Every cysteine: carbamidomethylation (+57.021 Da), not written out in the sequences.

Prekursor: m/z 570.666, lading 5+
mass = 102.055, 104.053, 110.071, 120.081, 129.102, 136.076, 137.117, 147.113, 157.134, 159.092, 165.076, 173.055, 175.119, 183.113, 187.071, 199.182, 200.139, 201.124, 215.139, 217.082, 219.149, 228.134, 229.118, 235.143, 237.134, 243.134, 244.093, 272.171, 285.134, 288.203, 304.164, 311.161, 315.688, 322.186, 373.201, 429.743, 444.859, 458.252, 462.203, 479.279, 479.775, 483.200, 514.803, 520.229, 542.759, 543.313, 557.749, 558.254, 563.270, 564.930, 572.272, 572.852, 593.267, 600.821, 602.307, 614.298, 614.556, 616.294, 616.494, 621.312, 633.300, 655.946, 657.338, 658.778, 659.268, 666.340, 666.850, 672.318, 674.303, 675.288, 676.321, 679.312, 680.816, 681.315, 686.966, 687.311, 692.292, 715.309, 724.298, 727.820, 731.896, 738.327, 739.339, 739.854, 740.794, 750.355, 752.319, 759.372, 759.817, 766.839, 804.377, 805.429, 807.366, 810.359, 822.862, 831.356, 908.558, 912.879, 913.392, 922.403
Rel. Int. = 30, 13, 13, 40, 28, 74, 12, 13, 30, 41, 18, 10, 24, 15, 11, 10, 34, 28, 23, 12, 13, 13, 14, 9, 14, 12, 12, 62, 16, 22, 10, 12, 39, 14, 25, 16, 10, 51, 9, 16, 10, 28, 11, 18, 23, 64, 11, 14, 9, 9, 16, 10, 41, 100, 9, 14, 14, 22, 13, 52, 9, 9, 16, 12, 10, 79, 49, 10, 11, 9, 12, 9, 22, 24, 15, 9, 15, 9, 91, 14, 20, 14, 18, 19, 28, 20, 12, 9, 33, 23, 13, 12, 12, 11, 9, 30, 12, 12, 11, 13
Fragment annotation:
mz,ion
102.055,imm E
104.053,imm M
110.071,imm H
120.081,imm F
175.119,y(1)
228.134,int. GAV
244.093,int. DGA
285.134,b(2)
288.203,y(2)
315.688,y(5) 2+
373.201,y(6) 2+
429.743,y(7) 2+
444.859,b(11) 3+
479.279,y(8) 2+
483.200,b(12) 3+
557.749,b(9) 2+
558.254,b(9) 2+ iso1
593.267,b(10) 2+
600.821,y(11) 2+
657.338,y(12)-H2O 2+
666.340,y(12) 2+
724.298,b(12) 2+
759.372,y(14) 2+
759.817,b(13) 2+
Best hit: FHDKRDAEDAM(+15.99)DAMDGAVLDGRELR
Estimated confidence: near certain
Close rivals: nothing close
PTMs: oxidation on M11; Intensity explained: 33%; Bonds covered: 13 of 24; From protein: Serine/arginine-rich splicing factor 2 (SRSF2, Q01130); Protein positions: 62-86; Protein's organism: Homo sapiens; Measured neutral mass: 2848.294 Da; Order taken from the database: F1-H2, D3-D9, D15-A17, G21-E23

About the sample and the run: This one is from Homo sapiens. The sample: material: FFPE prostate tissue; extract: whole cell protein extract; method: super-SILAC spike-in, SAX fractionation, Q Exactive. The digesting enzyme was trypsin. Frag. method: HCD.